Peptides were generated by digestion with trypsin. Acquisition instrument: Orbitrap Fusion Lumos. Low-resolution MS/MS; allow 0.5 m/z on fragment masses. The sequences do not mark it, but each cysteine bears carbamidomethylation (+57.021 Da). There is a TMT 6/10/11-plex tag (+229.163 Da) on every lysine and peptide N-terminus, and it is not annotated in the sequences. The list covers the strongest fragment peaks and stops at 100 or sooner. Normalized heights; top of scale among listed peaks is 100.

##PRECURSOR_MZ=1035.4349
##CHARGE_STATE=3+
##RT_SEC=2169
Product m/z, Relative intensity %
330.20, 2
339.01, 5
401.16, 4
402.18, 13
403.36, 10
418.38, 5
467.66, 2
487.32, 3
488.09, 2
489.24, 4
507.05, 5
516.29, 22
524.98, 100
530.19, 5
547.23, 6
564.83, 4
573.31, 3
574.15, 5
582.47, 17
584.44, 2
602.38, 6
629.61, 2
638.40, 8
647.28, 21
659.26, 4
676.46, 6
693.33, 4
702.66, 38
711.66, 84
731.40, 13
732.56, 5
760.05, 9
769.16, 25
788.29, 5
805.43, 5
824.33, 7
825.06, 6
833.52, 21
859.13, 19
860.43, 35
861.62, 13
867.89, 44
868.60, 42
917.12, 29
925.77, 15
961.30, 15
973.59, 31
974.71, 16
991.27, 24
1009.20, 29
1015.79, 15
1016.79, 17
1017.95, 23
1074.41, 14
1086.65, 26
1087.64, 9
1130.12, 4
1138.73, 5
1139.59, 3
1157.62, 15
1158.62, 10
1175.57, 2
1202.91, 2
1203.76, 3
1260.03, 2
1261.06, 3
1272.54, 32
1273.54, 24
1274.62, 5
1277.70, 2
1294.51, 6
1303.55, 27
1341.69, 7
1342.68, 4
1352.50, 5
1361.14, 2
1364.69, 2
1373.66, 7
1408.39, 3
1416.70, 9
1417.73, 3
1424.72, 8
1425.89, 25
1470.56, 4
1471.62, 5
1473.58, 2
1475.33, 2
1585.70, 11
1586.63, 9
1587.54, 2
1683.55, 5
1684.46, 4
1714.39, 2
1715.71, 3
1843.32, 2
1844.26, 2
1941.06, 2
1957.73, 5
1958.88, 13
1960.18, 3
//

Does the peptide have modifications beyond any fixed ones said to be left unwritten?
Yes. Modification entry: phosphorylation on S11.

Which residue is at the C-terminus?
Arginine, R.

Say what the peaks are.
y3 +RSR: 418.38
y4 +E: 547.23
y5 +E: 676.46
y6 +E: 805.43
y8^2+ +NE: 524.98
y9^2+ +D: 582.47
y12^2+ +DEE: 769.16
y14^2+ +S[Phospho]E: 917.12
b2 +GD: 402.18
b3 +S: 489.24
b4 +I: 602.38
b5 +E: 731.40
b6 +E: 860.43
b7 +I: 973.59
b8 +L: 1086.65
b9 +A: 1157.62
b10 +D: 1272.54
b13 +S[Phospho]ED: 1683.55
y3-17: 401.16
y5-17: 659.26
y6-17: 788.29
y12-18^2+: 760.05
y13-18^2+: 824.33
y14-98^2+: 867.89
y15-98^2+: 925.77
y16-98^2+: 961.30
y18-98^2+: 1074.41
y19-98^2+: 1138.73
y22-98^2+: 1303.55
b4-18: 584.44
b11-98: 1341.69
b13-98: 1585.70
b16-98: 1958.88
b23-98^2+: 1416.70
y17^3+ or y11^2+: 711.66
y13^2+ or b13-18^2+: 833.52
b5 13C: 732.56
b6 13C: 861.62
b8 13C: 1087.64
b9 13C: 1158.62
b10 13C: 1273.54
b11-98 13C: 1342.68
b13-98 13C: 1586.63
b13 13C: 1684.46

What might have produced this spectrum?
GDSIEEILADS[Phospho]EDEEDNEEEERSR
Conf.: high, 99%
Other candidates: nothing close

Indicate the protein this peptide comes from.
RRP12-like protein (RRP12, Q5JTH9), residues 1070 to 1093.

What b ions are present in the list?
b2, b3, b4, b5, b6, b7, b8, b9, b10 and b13.

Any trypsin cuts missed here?
The chain stayed uncut after R22, which makes 1.

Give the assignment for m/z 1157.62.
The peak at m/z 1157.62 is b9: the first 9 residues (GDSIEEILA), charge 1+.